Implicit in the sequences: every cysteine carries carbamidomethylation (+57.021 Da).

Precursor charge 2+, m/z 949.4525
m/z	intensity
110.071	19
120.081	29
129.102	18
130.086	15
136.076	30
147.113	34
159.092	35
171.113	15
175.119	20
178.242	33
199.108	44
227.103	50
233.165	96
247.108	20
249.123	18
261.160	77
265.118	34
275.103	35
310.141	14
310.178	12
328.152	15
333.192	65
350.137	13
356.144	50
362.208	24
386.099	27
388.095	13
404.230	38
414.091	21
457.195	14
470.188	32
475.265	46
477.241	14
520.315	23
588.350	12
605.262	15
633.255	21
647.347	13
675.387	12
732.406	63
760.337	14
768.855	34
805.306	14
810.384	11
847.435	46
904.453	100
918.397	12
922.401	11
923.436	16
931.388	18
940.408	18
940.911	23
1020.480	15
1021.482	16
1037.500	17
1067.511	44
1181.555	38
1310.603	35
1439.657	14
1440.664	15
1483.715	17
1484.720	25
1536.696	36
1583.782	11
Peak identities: 147.113 is y1 +K, 333.192 is y2 +W, 404.230 is y3 +A, 475.265 is y4 +A, 588.350 is y5 +I, 675.387 is y6 +S, 732.406 is y7 +G, 847.435 is y8 +D, 904.453 is y9 +G, 1067.511 is y10 +Y, 1181.555 is y11 +N, 1310.603 is y12 +E, 1439.657 is y13 +E, 1536.696 is y14 +P, 768.855 is y14²⁺, 261.160 is b2 +LF, 362.208 is b3 +T, 129.102 is y1-H2O, 130.086 is y1-NH3, 760.337 is y14-NH3²⁺, 233.165 is a2, 171.113 is int. TP-CO, 199.108 is int. TP, 227.103 is int. PE, 249.123 is int. FT, 310.141 is int. TPE-H2O, 328.152 is int. TPE, 356.144 is int. PEE, 457.195 is int. TPEE, 470.188 is int. PEEN, 633.255 is int. PEENY, 120.081 is immonium F, 136.076 is immonium Y, 159.092 is immonium W, 1440.664 is y13 isotope
Match: LFTPEENYGDGSIAAWK
Posterior probability: 99%
Precursor error: +0.6 ppm
Intensity explained: 70%
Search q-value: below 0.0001
Taxon: Moorella thermoacetica
Observed mass: 1896.890 Da
Residues the ladder does not order: L1-F2

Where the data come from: This one is from Moorella thermoacetica ATCC 39073. Proteins extracted with 1% SDS and 8 M urea, sonicated, trypsin digested, C18 spin column cleanup; EASY-nano-LC 1200 coupled to Orbitrap Fusion Lumos, DDA, label-free. Conditions of this sample: strain: ATCC 39073. The proteins underwent trypsin digestion. Spectra were acquired by HCD fragmentation; the instrument was Orbitrap Fusion Lumos.